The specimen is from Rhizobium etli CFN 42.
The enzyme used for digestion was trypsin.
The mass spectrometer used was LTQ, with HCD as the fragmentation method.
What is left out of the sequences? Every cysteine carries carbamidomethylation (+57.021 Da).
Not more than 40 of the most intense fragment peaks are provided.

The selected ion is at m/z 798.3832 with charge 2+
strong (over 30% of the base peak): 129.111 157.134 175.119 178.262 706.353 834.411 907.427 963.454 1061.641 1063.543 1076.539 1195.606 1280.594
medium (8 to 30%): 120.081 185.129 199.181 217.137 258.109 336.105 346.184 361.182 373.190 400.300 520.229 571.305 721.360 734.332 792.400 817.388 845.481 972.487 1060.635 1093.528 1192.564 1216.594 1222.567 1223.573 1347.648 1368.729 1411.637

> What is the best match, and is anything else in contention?
AIMGM(ox)IEQPFTGER
Assignment confidence: very high

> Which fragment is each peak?
120.081,Imm-F
157.134,a2
175.119,y1
185.129,b2
258.109,int(EQ)
336.105,int(MGM(ox))
361.182,y3
373.190,b4
520.229,b5
706.353,y6
817.388,y7-NH3
834.411,y7
963.454,y8
1076.539,y9
1216.594,y11-CH4SO
1223.573,y10
1280.594,y11
1411.637,y12

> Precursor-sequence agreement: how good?
The expected m/z is 798.3815, making the error +2.2 ppm.

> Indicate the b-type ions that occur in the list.
b2, b4 and b5.

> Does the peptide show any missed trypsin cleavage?
Zero missed sites.